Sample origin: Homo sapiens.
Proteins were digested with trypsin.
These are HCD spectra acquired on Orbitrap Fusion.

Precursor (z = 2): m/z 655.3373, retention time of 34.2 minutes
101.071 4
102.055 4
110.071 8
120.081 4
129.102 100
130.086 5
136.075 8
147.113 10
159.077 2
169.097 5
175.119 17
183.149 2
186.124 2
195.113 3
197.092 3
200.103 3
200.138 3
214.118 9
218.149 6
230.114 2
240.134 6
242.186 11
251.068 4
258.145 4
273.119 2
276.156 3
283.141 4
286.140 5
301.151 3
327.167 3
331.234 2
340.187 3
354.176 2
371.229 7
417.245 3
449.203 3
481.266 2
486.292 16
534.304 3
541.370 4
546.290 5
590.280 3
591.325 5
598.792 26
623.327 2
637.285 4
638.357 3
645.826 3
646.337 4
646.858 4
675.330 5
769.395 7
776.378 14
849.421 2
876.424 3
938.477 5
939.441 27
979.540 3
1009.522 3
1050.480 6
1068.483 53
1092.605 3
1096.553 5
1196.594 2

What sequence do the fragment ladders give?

Precursor neutral mass is 1308.660 Da (m/z 655.3373, charge state 2+).

The y ladder begins at 19.018 (water plus a proton) and is read from the C-terminus:
y1 175.119: +156.101 = R
y3 417.245: +242.126 = a gap that could be E + L/I, or K + N
y4 546.290: +129.045 = E
y5 675.330: +129.040 = E
y6 776.378: +101.048 = T
y7 939.441: +163.063 = Y
y8 1068.483: +129.042 = E
Subtract the last y ion from the whole peptide (MH+): 241.18 = a gap that could be K + L/I

For the b series, read from the N-terminus and start from a proton (1.007):
b2 242.186: +241.179 = a gap that could be K + L/I
b3 371.229: +129.043 = E

From these steps alone: <241.179>EYTEE<242.126>R.

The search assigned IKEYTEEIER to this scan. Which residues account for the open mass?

- IK: calculated 241.179, observed 241.179
- IE: calculated 242.127, observed 242.126
Its calculated mass is 1308.656 Da, and the precursor gives 1308.660.

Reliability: 0.99
Ions assigned: {"y8": 1068.48, "y7": 939.44, "y9^2+": 598.79, "y1": 175.12, "y6": 776.38, "b2": 242.19, "immonium Y": 136.08, "b3": 371.23, "y8-18": 1050.48, "y4": 546.29, "y5": 675.33, "immonium E": 102.06, "y9-17^2+": 590.28, "y3": 417.25}